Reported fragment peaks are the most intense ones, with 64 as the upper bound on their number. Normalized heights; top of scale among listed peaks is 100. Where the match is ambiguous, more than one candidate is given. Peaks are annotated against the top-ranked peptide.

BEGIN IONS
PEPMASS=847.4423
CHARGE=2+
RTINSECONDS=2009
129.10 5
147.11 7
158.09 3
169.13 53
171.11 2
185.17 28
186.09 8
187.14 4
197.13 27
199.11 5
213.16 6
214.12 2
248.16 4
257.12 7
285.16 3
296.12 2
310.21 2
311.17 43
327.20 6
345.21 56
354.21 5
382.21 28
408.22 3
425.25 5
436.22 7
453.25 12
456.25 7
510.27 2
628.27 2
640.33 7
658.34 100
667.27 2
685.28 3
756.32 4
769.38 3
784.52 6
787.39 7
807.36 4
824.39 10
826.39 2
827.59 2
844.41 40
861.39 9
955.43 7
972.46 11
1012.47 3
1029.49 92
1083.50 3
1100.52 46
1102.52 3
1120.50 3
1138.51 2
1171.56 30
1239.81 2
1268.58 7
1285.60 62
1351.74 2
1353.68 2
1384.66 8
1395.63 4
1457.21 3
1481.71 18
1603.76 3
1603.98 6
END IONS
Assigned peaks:
y1: 147.11
y2: 248.16
y3: 345.21
y6: 658.34
y7: 787.39
y8: 844.41
y9: 972.46
y10: 1029.49
y11: 1100.52
y12: 1171.56
y13: 1285.60
y14: 1384.66
y15: 1481.71
b2: 213.16
b3: 310.21
y1-H2O: 129.10
y3-H2O: 327.20
y4-H2O: 456.25
y6-H2O: 640.33
y7-H2O: 769.38
y8-H2O: 826.39
y9-NH3: 955.43
y10-NH3: 1012.47
y11-NH3: 1083.50
y13-NH3: 1268.58
a2: 185.17
NA-CO internal: 158.09
PV-CO internal: 169.13
PT-CO internal: 171.11
NA internal: 186.09
PV internal: 197.13
PT internal: 199.11
VN internal: 214.12
NAA internal: 257.12
VNA internal: 285.16
PVN internal: 311.17
PVNA internal: 382.21
PVNAA internal: 453.25
PVNAAG internal: 510.27
What it could be:
- VIPVNAAGQGEPSEPTK: 99%
Modifications: none
Molecular formula: C73H120N20O26
Theoretical neutral mass: 1692.8683 Da
Precursor error: +1.1 ppm

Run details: Biological source: Schistosoma mansoni. The study maps the proteins of the esophagus and gut of adult Schistosoma mansoni to find vaccine candidates targeted by protective immunity. Dissected esophageal fragments and male heads were compared by shotgun proteomics with the posterior third of the male body, used as a reference proteome for relative quantification. The protein sample was treated with trypsin for digestion.